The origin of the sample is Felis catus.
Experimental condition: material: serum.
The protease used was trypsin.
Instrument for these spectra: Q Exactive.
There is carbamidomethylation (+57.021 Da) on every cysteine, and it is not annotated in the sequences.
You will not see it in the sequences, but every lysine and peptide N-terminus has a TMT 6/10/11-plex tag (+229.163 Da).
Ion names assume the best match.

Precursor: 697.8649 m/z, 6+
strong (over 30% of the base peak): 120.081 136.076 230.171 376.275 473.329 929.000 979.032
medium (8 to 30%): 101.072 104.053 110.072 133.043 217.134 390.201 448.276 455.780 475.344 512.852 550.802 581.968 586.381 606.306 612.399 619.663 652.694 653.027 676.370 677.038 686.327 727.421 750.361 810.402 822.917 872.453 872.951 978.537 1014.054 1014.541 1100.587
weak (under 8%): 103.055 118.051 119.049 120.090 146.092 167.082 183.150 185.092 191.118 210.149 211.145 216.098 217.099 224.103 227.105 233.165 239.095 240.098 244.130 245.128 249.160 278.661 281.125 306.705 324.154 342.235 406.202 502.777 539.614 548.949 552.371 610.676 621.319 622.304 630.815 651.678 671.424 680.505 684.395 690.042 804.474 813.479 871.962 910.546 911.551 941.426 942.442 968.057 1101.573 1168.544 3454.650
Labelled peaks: 376.275 = y1 +K, 475.344 = y2 +V, 612.399 = y3 +H, 306.705 = y3++, 727.421 = y4 +D, 1100.587 = y7 +PFE, 550.802 = y7++, 630.815 = y8++ +C, 606.306 = b3 +FND, 822.917 = b12++, 548.949 = b12+++, 872.453 = b13++ +V, 581.968 = b13+++, 929.000 = b14++ +L, 619.663 = b14+++, 978.537 = b15++ +V, 652.694 = b15+++, 1014.054 = b16++ +A, 676.370 = b16+++, 3454.650 = b27, 622.304 = y8-NH3++, 686.327 = y9-NH3++, 750.361 = y10-NH3++, 216.098 = int. SQ, 217.134 = int. PF-CO, 245.128 = int. PF, 101.072 = imm(Q), 110.072 = imm(H), 120.081 = imm(F), 133.043 = imm(C(cam)), 136.076 = imm(Y), 230.171 = whole tag, 653.027 = b15+++ iso1, 872.951 = b13++ iso1, 979.032 = b15++ iso1
Proposed peptide: FNDLGEEHFRGLVLVAFSQYLQQCPFEDHVK picked at isotope +1
Confidence: 85%
Alternatives: other (15%)
Mods: only the fixed ones; Theoretical neutral mass: 4180.1246 Da; Explained intensity: 68%; Cleavages seen: 12 of 30; Protein: Albumin (ALB, P49064); Location: 35-65; Protein's organism: Felis catus; Observed mass: 4181.146 Da (M+1 peak); Residues the ladder does not order: F1-D3, L4-L12, F17-Q23, P25-E27